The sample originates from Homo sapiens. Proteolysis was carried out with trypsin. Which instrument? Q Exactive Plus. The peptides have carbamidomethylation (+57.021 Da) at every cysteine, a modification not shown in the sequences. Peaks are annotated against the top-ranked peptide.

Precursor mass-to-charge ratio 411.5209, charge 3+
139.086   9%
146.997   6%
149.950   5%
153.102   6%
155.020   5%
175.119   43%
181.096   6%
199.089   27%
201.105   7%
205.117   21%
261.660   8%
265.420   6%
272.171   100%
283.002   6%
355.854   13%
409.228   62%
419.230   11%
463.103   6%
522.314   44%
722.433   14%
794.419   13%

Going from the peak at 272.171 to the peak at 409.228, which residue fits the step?
The peaks are 137.057 apart, matching histidine (H) with residue mass 137.059.

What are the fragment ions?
[(175.119, "y1"), (205.117, "y3²⁺"), (261.660, "y4²⁺"), (272.171, "y2"), (355.854, "y9³⁺"), (409.228, "y3"), (419.230, "y7²⁺"), (522.314, "y4"), (722.433, "y6")]

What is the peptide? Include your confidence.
{"S[Phospho]PMDSLLHPR": 0.99}